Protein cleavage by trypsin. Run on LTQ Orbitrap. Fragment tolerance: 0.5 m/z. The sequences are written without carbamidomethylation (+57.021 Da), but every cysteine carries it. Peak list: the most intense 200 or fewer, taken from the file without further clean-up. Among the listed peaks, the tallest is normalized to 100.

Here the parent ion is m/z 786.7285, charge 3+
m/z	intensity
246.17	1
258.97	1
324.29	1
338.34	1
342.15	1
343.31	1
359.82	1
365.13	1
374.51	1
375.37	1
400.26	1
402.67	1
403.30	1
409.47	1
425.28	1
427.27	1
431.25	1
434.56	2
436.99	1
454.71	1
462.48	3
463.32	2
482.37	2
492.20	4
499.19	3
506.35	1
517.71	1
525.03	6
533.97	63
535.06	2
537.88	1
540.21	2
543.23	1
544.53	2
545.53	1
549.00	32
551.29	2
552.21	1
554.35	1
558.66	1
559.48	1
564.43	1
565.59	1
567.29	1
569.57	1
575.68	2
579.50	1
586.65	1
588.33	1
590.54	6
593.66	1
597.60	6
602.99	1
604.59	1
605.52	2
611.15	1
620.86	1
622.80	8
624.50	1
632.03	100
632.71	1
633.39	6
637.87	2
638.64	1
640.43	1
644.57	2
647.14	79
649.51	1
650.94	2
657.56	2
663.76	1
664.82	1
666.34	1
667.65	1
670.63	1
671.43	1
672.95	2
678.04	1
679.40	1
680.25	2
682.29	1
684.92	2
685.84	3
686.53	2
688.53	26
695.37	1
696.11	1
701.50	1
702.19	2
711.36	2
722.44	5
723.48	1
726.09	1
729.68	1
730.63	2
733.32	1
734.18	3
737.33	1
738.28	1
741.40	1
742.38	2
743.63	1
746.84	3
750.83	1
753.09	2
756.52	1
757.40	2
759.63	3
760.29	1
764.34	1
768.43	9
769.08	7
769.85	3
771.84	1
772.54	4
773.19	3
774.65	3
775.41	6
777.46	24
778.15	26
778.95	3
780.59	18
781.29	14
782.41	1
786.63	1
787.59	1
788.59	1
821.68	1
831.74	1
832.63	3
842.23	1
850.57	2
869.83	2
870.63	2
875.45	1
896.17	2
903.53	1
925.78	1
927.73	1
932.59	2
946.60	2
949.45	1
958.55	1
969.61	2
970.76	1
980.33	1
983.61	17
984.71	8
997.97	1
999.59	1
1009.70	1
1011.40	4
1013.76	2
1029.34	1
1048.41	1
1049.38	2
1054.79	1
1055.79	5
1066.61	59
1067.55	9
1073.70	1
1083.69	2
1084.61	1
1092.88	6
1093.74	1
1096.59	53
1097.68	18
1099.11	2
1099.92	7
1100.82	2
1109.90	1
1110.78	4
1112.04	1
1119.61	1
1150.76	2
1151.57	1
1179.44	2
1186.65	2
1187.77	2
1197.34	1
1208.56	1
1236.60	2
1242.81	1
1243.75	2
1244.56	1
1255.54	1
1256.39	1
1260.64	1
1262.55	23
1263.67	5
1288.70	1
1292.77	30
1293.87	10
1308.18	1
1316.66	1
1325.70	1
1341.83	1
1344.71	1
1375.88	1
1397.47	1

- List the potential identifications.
  * IVQYHDGGIIPVPTADNTEYR | high

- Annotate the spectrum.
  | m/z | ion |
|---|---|
| 969.61 | y8 |
| 1066.61 | y9 |
| 533.97 | y9²⁺ |
| 1262.55 | y11 |
| 632.03 | y11²⁺ |
| 688.53 | y12²⁺ |
| 983.61 | b9 |
| 1096.59 | b10 |
| 549.00 | b10²⁺ |
| 597.60 | b11²⁺ |
| 1292.77 | b12 |
| 647.14 | b12²⁺ |
| 946.60 | b18²⁺ |
| 1092.88 | b20²⁺ |
| 551.29 | y4-NH3 |
| 622.80 | y11-H2O²⁺ |
| 552.21 | y4-NH3 13C |
| 970.76 | y8 13C |
| 984.71 | b9 13C |
| 1067.55 | y9 13C |
| 1097.68 | b10 13C |
| 1263.67 | y11 13C |
| 1293.87 | b12 13C |

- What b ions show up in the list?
  b9, b10, b11, b12, b18 and b20.